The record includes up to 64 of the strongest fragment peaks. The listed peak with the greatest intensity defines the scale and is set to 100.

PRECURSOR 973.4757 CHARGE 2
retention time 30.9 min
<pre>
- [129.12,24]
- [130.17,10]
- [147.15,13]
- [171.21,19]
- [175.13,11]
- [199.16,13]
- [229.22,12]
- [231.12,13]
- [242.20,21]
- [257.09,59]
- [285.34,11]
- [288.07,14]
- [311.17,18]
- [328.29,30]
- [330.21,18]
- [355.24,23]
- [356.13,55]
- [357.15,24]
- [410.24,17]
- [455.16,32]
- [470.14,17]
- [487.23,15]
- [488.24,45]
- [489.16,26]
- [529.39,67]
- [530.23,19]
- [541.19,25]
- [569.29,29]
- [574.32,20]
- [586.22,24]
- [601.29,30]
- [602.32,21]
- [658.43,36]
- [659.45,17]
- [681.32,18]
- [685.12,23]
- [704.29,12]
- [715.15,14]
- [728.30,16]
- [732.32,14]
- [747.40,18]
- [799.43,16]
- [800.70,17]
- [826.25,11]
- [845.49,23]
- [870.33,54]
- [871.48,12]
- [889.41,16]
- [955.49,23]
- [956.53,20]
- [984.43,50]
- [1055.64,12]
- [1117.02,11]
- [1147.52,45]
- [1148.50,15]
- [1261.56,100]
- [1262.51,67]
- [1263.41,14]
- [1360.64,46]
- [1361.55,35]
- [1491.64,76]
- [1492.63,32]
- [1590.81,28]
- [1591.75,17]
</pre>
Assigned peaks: 129.12 b2, 175.13 y1, 229.22 a3, 257.09 b3, 356.13 b4, 455.16 b5, 529.39 y4, 530.23 y4 iso1, 569.29 b6-17, 574.32 y9^2, 586.22 b6, 658.43 y5, 659.45 y5 iso1, 681.32 y11^2, 799.43 b8, 845.49 y14^2, 870.33 y7, 871.48 y7 iso1, 984.43 y8, 1147.52 y9, 1148.50 y9 iso1, 1261.56 y10, 1262.51 y10 iso1, 1360.64 y11, 1361.55 y11 iso1, 1491.64 y12, 1492.63 y12 iso1, 1590.81 y13, 1591.75 y13 iso1
Shortlist:
- AGQVVMVNYNPDEPKER - 99%
PTMs: none; Elemental formula: C83H132N24O28S; Theoretical neutral mass: 1944.9364 Da; Precursor error: +0.2 ppm; Intensity explained: 62%; Bonds covered: 12 of 16; Protein match: E3 ubiquitin-protein ligase UHRF (XELAEV_18006024mg, A0A974E0E3); Position in protein: 164-180; Protein's organism: Xenopus laevis; Residues the ladder does not order: A1-G2, P11-D12, P14-E16

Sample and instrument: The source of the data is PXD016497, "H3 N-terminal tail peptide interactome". The sample is from Xenopus laevis. Sample details: material: egg extract; extract: biotinylated H3.3 N-terminal tail peptide pull-down, streptavidin beads. Peptides were generated by digestion with trypsin. Acquisition details: instrument Orbitrap Fusion, fragmentation HCD. Low-resolution MS/MS; allow 0.5 m/z on fragment masses.